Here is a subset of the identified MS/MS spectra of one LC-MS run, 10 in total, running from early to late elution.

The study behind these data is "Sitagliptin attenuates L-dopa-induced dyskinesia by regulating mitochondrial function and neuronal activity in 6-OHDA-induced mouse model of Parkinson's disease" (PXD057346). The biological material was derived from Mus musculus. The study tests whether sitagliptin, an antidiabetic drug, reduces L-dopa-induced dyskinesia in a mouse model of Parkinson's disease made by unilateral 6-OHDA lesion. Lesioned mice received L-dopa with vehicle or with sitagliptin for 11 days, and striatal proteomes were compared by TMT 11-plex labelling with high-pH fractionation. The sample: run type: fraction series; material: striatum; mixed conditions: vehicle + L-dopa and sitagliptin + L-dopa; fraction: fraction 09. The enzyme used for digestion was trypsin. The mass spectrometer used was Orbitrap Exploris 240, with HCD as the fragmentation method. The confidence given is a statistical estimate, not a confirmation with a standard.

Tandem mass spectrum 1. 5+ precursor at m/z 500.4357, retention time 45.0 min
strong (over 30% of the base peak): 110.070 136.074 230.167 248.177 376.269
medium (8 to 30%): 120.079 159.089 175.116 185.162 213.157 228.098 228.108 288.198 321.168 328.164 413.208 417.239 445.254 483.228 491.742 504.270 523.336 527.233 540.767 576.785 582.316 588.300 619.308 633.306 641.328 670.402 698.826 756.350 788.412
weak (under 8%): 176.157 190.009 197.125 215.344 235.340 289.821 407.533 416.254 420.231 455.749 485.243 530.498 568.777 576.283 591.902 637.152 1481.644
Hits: {"(+229.16)-SQHERDPWYQWDHSELR": 0.99}
Modified residues: a TMT 6/10/11-plex tag on the N-terminus
Chemical formula: C108[13C]4H157N32[15N]O33
Assignments:
110.070	immonium H
136.074	immonium Y
230.167	whole tag
159.089	immonium W
491.742	b6²⁺
633.306	b8²⁺
328.164	b6³⁺
504.270	y4
175.116	y1
445.254	b2
483.228	b6-NH3²⁺
756.350	y6
288.198	y2
641.328	y5
527.233	y8-NH3²⁺
321.168	y5²⁺
417.239	y3
582.316	b3
289.821	b5³⁺

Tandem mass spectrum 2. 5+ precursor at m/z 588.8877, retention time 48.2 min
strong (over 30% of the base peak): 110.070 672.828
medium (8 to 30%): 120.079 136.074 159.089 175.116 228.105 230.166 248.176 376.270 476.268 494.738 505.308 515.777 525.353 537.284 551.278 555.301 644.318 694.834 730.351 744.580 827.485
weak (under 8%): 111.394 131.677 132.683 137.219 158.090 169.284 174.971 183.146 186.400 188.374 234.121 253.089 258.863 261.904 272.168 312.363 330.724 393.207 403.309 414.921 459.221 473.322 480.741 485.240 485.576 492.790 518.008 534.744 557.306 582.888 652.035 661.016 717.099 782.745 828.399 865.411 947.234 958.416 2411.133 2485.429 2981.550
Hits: {"(+229.16)-DRQC(+57.02)QALWGHAAADRFC(+57.02)YEK(+229.16)": 0.90}
Modified residues: a TMT 6/10/11-plex tag on the N-terminus, carbamidomethylation on C4, carbamidomethylation on C17 and a TMT 6/10/11-plex tag on K20
Chemical formula: C122[13C]8H196N36[15N]2O36S2
Assignments:
110.070	immonium H
672.828	b9²⁺
694.834	y9²⁺
230.166	whole tag
551.278	b7²⁺
730.351	y10²⁺
376.270	y1
120.079	immonium F
159.089	immonium W
136.074	immonium Y
494.738	b6²⁺
644.318	b8²⁺
505.308	y2
828.399	y4
459.221	b5²⁺

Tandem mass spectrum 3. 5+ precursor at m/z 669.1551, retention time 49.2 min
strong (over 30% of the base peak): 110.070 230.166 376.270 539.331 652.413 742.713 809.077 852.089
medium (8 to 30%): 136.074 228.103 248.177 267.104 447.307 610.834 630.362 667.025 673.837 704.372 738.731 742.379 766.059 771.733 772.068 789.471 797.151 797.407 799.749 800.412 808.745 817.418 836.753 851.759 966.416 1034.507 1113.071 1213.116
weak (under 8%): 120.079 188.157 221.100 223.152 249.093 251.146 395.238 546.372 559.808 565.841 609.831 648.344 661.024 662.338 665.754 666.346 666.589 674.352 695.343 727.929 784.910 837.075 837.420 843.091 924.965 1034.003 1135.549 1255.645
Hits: {"(+229.16)-TTQNVK(+229.16)EPGRYTFEDAQEHIYK(+229.16)": 0.90}
Modified residues: a TMT 6/10/11-plex tag on the N-terminus, a TMT 6/10/11-plex tag on K6 and a TMT 6/10/11-plex tag on K22
Chemical formula: C141[13C]12H236N35[15N]3O45
Assignments:
110.070	immonium H
539.331	y2
809.077	b17³⁺ M+1
652.413	y3
376.270	y1
852.089	b18³⁺ M+1
230.166	whole tag
742.379	b15³⁺
630.362	b7²⁺
808.745	b17³⁺
851.759	b18³⁺
766.059	b16³⁺
136.074	immonium Y
1113.071	b15²⁺
789.471	y4
267.104	EH internal
661.024	b13³⁺
565.841	b6²⁺
223.152	HI-CO internal
395.238	y4²⁺
674.352	b4
120.079	immonium F
251.146	HI internal
249.093	EH-H2O internal

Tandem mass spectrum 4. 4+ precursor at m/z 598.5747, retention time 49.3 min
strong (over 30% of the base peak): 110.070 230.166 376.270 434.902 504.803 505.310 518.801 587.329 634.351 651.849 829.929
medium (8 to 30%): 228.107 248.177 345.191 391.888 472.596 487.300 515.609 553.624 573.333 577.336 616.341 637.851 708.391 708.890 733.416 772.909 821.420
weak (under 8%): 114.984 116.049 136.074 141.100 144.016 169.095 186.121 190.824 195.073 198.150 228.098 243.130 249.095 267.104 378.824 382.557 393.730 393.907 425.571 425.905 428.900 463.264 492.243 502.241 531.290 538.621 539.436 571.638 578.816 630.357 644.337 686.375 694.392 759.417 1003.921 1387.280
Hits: {"(+229.16)-DVSVRLHHELENVEEK(+229.16)": 0.99}
Modified residues: a TMT 6/10/11-plex tag on the N-terminus and a TMT 6/10/11-plex tag on K16
Chemical formula: C98[13C]8H173N27[15N]2O33
Assignments:
518.801	b7²⁺
634.351	y3
505.310	y2
110.070	immonium H
434.902	b9³⁺
587.329	b8²⁺
376.270	y1
651.849	b9²⁺
829.929	b12²⁺
230.166	whole tag
772.909	b11²⁺
616.341	y3-H2O
472.596	b10³⁺
515.609	b11³⁺
553.624	b12³⁺
733.416	y4
487.300	y2-H2O
345.191	b1
821.420	b12-NH3²⁺
391.888	b8³⁺
708.391	b10²⁺
578.816	b8-NH3²⁺
267.104	HE internal
393.730	b5²⁺
630.357	b4
531.290	b3
243.130	EL internal
249.095	HE-H2O internal

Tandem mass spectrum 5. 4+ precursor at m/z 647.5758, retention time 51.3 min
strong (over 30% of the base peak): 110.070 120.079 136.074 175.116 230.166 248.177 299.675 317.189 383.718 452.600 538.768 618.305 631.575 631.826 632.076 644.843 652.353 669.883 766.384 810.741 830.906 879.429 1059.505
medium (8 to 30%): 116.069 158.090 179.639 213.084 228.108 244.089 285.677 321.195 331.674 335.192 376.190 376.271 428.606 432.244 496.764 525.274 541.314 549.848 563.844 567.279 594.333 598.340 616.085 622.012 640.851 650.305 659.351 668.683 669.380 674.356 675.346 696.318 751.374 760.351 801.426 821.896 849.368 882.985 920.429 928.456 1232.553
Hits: {"(+229.16)-RM(+15.99)EAPPEGADLVPLDRYDAAR": 0.90}
Modified residues: a TMT 6/10/11-plex tag on the N-terminus and oxidation on M2
Chemical formula: C108[13C]4H180N31[15N]O36S
Assignments:
175.116	y1
631.826	precursor-CH4SO⁴⁺ M+1
879.429	y16²⁺
766.384	y14²⁺
644.843	y11²⁺
1059.505	y9-NH3
317.189	y3
632.076	precursor-CH4SO⁴⁺ M+2
538.768	y9²⁺
230.166	whole tag
631.575	precursor-CH4SO⁴⁺
136.074	immonium Y
830.906	y15²⁺
376.190	y6²⁺
650.305	b10²⁺
760.351	PLDRYD internal
598.340	b3-CH4SO
669.380	b4-CH4SO
821.896	y15-H2O²⁺
158.090	y1-NH3
331.674	b3²⁺
849.368	y7-NH3
244.089	GAD internal
751.374	y6

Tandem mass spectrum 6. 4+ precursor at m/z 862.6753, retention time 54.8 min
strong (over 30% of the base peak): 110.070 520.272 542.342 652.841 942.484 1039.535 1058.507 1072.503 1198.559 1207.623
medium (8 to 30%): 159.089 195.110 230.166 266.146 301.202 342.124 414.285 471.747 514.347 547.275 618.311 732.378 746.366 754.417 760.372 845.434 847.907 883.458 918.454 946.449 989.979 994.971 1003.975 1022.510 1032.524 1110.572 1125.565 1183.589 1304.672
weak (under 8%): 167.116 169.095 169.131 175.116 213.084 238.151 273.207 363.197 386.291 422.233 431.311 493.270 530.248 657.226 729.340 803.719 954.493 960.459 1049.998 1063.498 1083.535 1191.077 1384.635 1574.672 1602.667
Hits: {"(+229.16)-ALQPDEAEDWPGRPQSHPPAPPVQAPSTSR": 0.99}
Modified residues: a TMT 6/10/11-plex tag on the N-terminus
Chemical formula: C148[13C]4H232N43[15N]O48
Assignments:
520.272	y10²⁺
542.342	b3
1039.535	y10
942.484	y9
1198.559	b9
1207.623	y12
652.841	y13²⁺
1072.503	b17²⁺
110.070	immonium H
746.366	y7
754.417	b5
414.285	b2
159.089	immonium W
547.275	y5
618.311	y6
266.146	PPA internal
1110.572	y11
1003.975	b16²⁺
301.202	b1
195.110	PP internal
883.458	b6
845.434	y8
1304.672	y13
230.166	whole tag
1032.524	y20²⁺
514.347	a3
471.747	y9²⁺
1022.510	y10-NH3
1125.565	y21²⁺
994.971	b16-H2O²⁺
342.124	PDE internal
847.907	b13²⁺
169.095	PA internal
954.493	b7
422.233	PPVQ internal
657.226	PDEAED internal
167.116	PP-CO internal
1384.635	b10
213.084	PD internal
530.248	y5-NH3
386.291	a2
1063.498	b17-H2O²⁺
1083.535	b8
729.340	y7-NH3
175.116	y1
493.270	PPVQA internal
960.459	b15²⁺
273.207	a1
363.197	y3
803.719	b20³⁺

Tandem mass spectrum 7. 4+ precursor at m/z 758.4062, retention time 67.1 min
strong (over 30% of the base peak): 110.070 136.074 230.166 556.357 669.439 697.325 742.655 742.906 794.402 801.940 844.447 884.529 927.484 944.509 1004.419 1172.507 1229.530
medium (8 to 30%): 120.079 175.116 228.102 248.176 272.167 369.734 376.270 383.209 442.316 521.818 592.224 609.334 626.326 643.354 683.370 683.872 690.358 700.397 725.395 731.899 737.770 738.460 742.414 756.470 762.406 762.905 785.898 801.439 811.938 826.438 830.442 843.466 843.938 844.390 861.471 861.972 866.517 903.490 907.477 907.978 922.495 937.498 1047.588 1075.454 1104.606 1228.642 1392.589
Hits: {"(+229.16)-IELDRTIM(+15.99)PDGTVVTTVTTVQSRPR": 0.90}
Modified residues: a TMT 6/10/11-plex tag on the N-terminus and oxidation on M8
Chemical formula: C126[13C]4H225N36[15N]O43S
Assignments:
230.166	whole tag
801.940	y15²⁺ M+1
794.402	b12²⁺
927.484	y8-NH3
944.509	y8
844.447	b13²⁺ M+1
907.978	y17²⁺ M+1
175.116	y1
700.397	b4
843.938	b13²⁺
801.439	y15²⁺
272.167	y2
907.477	y17²⁺
626.326	y5-NH3
843.466	y7
643.354	y5
826.438	y7-NH3
785.898	b12-NH3²⁺
742.414	y6
609.334	b8²⁺
725.395	y6-NH3
1228.642	y11-NH3

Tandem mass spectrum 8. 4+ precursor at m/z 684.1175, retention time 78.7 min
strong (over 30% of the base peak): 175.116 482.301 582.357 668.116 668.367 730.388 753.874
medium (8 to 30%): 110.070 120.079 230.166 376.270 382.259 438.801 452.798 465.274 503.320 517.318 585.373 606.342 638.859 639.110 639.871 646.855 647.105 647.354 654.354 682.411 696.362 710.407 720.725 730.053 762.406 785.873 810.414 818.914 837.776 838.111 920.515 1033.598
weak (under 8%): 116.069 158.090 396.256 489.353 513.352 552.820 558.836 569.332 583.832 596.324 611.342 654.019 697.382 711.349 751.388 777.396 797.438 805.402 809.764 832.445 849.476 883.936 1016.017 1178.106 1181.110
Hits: {"(+229.16)-GK(+229.16)FLEM(+15.99)C(+57.02)DDLLARVEPPLR": 0.99}
Modified residues: a TMT 6/10/11-plex tag on the N-terminus, a TMT 6/10/11-plex tag on K2, oxidation on M6 and carbamidomethylation on C7
Chemical formula: C115[13C]8H203N29[15N]2O34S2
Assignments:
668.367	precursor-CH4SO⁴⁺ M+1
482.301	y4
668.116	precursor-CH4SO⁴⁺
582.357	y10²⁺
175.116	y1
230.166	whole tag
517.318	b5²⁺
639.871	y11²⁺
920.515	y8-NH3
452.798	b4²⁺
710.407	y6
120.079	immonium F
785.873	b9²⁺
465.274	y4-NH3
1033.598	y9-NH3
777.396	y13²⁺
396.256	b3²⁺
611.342	y5
158.090	y1-NH3
849.476	y7-NH3
697.382	y12²⁺
751.388	b15³⁺

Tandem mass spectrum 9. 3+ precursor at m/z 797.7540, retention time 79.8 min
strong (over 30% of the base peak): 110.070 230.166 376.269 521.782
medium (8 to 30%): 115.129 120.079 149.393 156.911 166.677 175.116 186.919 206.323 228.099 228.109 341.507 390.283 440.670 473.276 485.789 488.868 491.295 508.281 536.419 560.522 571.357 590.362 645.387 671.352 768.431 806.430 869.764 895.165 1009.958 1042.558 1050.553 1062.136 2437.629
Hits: {"(+229.16)-LLDREADGIEPFSEVDK(+229.16)": 0.90}
Modified residues: a TMT 6/10/11-plex tag on the N-terminus and a TMT 6/10/11-plex tag on K17
Chemical formula: C100[13C]8H173N23[15N]2O35
Assignments:
521.782	b7²⁺
230.166	whole tag
376.269	y1
806.430	y5
1050.553	y7
120.079	immonium F
671.352	b10²⁺
491.295	y2
1042.558	b7
571.357	b3
590.362	y3

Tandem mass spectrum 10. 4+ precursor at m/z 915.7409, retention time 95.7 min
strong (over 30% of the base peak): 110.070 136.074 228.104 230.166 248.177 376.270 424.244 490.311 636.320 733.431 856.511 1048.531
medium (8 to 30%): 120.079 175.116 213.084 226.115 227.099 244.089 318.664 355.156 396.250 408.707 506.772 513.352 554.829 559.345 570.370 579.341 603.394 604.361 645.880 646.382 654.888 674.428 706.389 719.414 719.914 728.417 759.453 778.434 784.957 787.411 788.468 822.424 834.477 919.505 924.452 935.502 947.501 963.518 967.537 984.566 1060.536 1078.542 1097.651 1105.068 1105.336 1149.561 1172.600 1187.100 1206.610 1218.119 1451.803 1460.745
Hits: {"(+229.16)-GHPDPTLPQPQRLQWDLPEQIQPSISLALR": 0.90}
Modified residues: a TMT 6/10/11-plex tag on the N-terminus
Chemical formula: C162[13C]4H264N45[15N]O47
Assignments:
856.511	y8
636.320	b4
230.166	whole tag
1048.531	b16²⁺
110.070	immonium H
424.244	b2
175.116	y1
984.566	y9
355.156	PEQ internal
408.707	b6-H2O²⁺
318.664	b4²⁺
1097.651	y10
396.250	a2
967.537	y9-NH3
1105.068	b17²⁺
947.501	b7
1451.803	y13
759.453	y7
559.345	y5
1172.600	b9
919.505	a7
1218.119	b19²⁺